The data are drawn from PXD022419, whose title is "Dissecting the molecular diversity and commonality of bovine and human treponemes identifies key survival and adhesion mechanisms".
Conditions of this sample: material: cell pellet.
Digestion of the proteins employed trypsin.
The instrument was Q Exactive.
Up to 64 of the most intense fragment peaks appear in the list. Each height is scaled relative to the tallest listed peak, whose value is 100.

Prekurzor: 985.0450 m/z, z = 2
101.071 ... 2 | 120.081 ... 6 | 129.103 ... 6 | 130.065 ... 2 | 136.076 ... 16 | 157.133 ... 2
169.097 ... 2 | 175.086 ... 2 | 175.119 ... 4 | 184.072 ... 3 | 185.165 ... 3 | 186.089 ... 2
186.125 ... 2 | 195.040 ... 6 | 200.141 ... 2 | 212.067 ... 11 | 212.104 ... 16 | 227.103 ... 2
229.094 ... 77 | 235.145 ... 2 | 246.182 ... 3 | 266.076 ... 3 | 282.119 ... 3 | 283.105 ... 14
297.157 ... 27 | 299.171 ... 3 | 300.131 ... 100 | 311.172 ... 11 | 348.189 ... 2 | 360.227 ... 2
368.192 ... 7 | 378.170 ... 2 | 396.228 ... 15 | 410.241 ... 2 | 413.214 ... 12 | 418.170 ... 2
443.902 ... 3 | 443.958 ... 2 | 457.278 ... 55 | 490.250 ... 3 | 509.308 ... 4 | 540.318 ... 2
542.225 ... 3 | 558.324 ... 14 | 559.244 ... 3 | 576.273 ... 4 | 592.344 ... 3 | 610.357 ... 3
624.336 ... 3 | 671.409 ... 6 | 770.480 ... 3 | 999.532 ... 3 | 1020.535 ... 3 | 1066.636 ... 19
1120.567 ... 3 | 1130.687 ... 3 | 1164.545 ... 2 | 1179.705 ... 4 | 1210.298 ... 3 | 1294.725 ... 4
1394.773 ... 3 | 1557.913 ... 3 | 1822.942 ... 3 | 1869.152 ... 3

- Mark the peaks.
  m/z 300.131: b3
m/z 229.094: b2
m/z 457.278: y4
m/z 297.157: internal PAQ
m/z 1066.636: y10
m/z 212.104: internal PN
m/z 136.076: imm(Y)
m/z 396.228: internal PAQV
m/z 283.105: b3-NH3
m/z 558.324: y5
m/z 413.214: b4
m/z 311.172: internal PNV
m/z 212.067: b2-NH3
m/z 671.409: y6
m/z 129.103: y1-H2O
m/z 1179.705: y11
m/z 509.308: internal PAQVL
m/z 576.273: b5
m/z 1294.725: y12
m/z 559.244: b5-NH3
m/z 246.182: y2
m/z 610.357: internal PAQVLT
m/z 1822.942: b17
m/z 770.480: y7
m/z 282.119: b3-H2O
m/z 299.171: internal NAL
m/z 410.241: internal LPAQ
m/z 378.170: internal YVD
m/z 540.318: y5-H2O
m/z 101.071: imm(Q)
m/z 360.227: y3
m/z 186.089: internal NA
m/z 169.097: internal PA

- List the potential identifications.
    NNALYVDLPAQVLTPNVK (0.99)

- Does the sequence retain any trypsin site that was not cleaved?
  It has none.

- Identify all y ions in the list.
  y2, y3, y4, y5, y6, y7, y10, y11 and y12.

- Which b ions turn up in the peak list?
  b2, b3, b4, b5 and b17.